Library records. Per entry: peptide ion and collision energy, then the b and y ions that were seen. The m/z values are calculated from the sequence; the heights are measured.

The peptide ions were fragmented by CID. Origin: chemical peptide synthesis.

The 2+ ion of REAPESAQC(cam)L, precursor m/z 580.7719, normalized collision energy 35
286.151 = 40 b2
292.133 = 360 y2
357.188 = 230 b3
371.180 = 30 b7(2+)
420.191 = 160 y3
435.209 = 80 b8(2+)
454.241 = 20 b4
491.228 = 60 y4
515.225 = 999 b9(2+)
670.315 = 100 b6
741.353 = 300 b7
804.356 = 210 y7
869.411 = 539 b8
875.393 = 30 y8
1029.442 = 30 b9

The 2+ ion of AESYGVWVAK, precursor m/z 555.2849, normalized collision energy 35
201.087 = 221 b2
218.150 = 39 y2
288.119 = 65 b3
317.218 = 52 y3
451.182 = 52 b4
455.245 = 91 y8(2+)
503.298 = 246 y4
508.204 = 26 b5
519.766 = 13 y9(2+)
602.366 = 65 y5
607.272 = 104 b6
659.388 = 441 y6
793.352 = 39 b7
822.451 = 195 y7
892.420 = 78 b8
909.483 = 999 y8
963.457 = 52 b9

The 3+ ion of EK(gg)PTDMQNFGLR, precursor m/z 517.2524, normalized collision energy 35
173.116 = 50 y3(2+)
175.119 = 130 y1
186.598 = 40 b2(2+)
235.124 = 40 b3(2+)
246.650 = 50 y4(2+)
285.648 = 10 b4(2+)
288.203 = 60 y2
303.672 = 200 y5(2+)
343.161 = 50 b5(2+)
345.224 = 769 y3
367.701 = 280 y6(2+)
372.188 = 230 b2
408.681 = 190 b6(2+)
433.221 = 280 y7(2+)
469.241 = 130 b3
472.711 = 679 b7(2+)
490.735 = 410 y8(2+)
492.293 = 759 y4
529.732 = 180 b8(2+)
541.258 = 50 y9(2+)
570.288 = 150 b4
589.785 = 639 y10(2+)
603.266 = 609 b9(2+)
606.336 = 999 y5
631.777 = 130 b10(2+)
685.315 = 120 b5
688.319 = 220 b11(2+)
710.854 = 70 y11(2+)
734.394 = 250 y6
816.356 = 120 b6
865.435 = 10 y7
944.414 = 50 b7
1058.457 = 20 b8